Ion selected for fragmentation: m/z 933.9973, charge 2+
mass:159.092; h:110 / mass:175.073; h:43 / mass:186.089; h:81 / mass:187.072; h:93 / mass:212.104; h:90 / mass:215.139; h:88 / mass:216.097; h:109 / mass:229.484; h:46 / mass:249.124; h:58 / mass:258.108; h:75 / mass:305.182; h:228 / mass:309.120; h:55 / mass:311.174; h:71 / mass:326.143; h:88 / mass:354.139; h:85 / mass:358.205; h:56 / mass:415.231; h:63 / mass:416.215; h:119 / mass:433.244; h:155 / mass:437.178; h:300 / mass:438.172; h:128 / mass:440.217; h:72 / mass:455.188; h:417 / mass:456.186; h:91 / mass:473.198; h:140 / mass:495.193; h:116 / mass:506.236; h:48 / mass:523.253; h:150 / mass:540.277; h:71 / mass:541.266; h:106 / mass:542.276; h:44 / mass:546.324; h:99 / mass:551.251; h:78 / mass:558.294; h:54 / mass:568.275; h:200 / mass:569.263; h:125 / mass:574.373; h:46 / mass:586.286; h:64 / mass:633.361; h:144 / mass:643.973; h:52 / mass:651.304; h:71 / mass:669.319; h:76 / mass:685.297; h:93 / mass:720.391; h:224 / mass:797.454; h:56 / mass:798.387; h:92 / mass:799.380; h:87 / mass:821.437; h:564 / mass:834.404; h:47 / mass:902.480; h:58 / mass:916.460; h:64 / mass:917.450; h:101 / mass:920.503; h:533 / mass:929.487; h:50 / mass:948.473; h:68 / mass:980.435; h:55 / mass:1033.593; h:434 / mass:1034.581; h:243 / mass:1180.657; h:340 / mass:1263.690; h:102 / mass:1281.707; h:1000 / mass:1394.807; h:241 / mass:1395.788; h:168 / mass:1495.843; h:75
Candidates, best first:
#1 EGANTITFLVTSSLQGTK: very strong
Calculated monoisotopic mass: 1865.9735 Da; Mass error: +3.5 ppm; Intensity explained: 68%; Backbone bonds with an ion: 14 of 17; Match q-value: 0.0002; Order taken from the database: E1-G2, G16-K18
Marked peaks: 305.182: y3+; 433.244: y4+; 546.324: y5+; 633.361: y6+; 720.391: y7+; 821.437: y8+; 920.503: y9+; 1033.593: y10+; 1180.657: y11+; 1281.707: y12+; 1394.807: y13+; 1495.843: y14+; 187.072: b2+; 258.108: b3+; 473.198: b5+; 586.286: b6+; 834.404: b8+; 415.231: y4-H2O+; 416.215: y4-NH3+; 902.480: y9-H2O+; 1263.690: y12-H2O+; 354.139: b4-H2O+; 455.188: b5-H2O+; 568.275: b6-H2O+; 569.263: b6-NH3+; 669.319: b7-H2O+; 929.487: b9-H2O+; 558.294: a6+; 175.073: SS internal; 186.089: AN internal; 215.139: TI internal; 216.097: NT internal; 249.124: TF internal

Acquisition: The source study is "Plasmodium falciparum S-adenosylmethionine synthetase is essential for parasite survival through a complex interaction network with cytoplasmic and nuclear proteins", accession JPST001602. Experimental condition: organism: Plasmodium falciparum; strain: NF54; extract: streptavidin pull-down of biotinylated proteins; method: nanoLC-MS/MS Orbitrap Exploris 480 DDA positive mode. For digestion, trypsin was used. For these spectra the fragmentation method was HCD.